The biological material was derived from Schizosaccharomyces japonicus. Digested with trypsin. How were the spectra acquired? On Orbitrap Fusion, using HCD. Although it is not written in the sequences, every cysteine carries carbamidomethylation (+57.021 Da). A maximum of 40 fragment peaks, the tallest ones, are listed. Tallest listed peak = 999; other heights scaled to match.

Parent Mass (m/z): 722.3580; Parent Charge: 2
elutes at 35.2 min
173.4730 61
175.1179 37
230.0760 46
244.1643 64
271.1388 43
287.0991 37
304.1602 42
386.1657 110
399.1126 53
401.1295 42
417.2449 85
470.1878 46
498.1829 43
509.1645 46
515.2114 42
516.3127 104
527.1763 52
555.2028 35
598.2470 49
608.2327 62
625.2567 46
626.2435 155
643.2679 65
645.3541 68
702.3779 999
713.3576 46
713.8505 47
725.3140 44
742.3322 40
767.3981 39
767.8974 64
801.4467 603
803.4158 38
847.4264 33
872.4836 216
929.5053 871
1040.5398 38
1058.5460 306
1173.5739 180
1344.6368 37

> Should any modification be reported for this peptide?
No.

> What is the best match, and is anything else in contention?
VGNDEGAVGEVLER
Certainty: very strong

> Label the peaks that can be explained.
m/z 175.1179: y1
m/z 230.0760: int ND
m/z 271.1388: b3
m/z 287.0991: int GND
m/z 304.1602: y2
m/z 386.1657: b4
m/z 417.2449: y3
m/z 498.1829: b5-NH3
m/z 515.2114: b5
m/z 516.3127: y4
m/z 555.2028: b6-NH3
m/z 625.2567: b7-H2O
m/z 626.2435: b7-NH3
m/z 643.2679: b7
m/z 645.3541: y5
m/z 702.3779: y6
m/z 713.3576: precursor-H2O^2+
m/z 713.8505: precursor-NH3^2+
m/z 725.3140: b8-NH3
m/z 742.3322: b8
m/z 801.4467: y7
m/z 872.4836: y8
m/z 929.5053: y9
m/z 1040.5398: y10-H2O
m/z 1058.5460: y10
m/z 1173.5739: y11
m/z 1344.6368: y13

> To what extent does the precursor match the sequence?
Against the calculated m/z of 722.3573, the error is +0.9 ppm.